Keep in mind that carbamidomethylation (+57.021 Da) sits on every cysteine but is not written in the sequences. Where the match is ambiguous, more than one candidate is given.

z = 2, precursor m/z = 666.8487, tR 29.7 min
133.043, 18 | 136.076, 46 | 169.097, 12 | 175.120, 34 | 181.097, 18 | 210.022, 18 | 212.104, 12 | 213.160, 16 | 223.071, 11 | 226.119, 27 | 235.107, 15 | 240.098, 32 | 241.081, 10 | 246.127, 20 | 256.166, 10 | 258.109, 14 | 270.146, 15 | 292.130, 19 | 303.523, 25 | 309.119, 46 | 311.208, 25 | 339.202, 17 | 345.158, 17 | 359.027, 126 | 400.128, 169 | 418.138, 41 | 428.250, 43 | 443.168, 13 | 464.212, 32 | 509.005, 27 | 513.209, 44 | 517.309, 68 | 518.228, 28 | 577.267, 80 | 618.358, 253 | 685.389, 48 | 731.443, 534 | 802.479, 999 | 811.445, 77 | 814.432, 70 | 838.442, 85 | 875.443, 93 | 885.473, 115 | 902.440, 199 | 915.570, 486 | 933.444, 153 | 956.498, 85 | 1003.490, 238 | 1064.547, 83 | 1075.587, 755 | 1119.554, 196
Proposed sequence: EQCLALTTQLR
Probability: 0.99
Other candidates: none found
Precursor error: -2.9 ppm
Bond coverage: 7 of 10
Protein's organism: Chlamydomonas reinhardtii
Neutral mass: 1331.683 Da
Identified fragments: y1 175.120, y4 517.309, y5 618.358, y6 731.443, y7 802.479, y8 915.570, y9 1075.587, b2 258.109, b3 418.138, b2-H2O 240.098, b2-NH3 241.081, b3-H2O 400.128, b4-H2O 513.209, CLA internal 345.158, C(cam) immonium 133.043

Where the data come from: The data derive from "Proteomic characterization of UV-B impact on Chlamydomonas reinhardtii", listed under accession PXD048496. Sample origin: Chlamydomonas reinhardtii. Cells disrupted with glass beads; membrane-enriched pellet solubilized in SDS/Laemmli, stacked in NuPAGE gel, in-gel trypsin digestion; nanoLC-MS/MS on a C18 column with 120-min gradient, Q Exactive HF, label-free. enzyme=trypsin. Run on Q Exactive HF.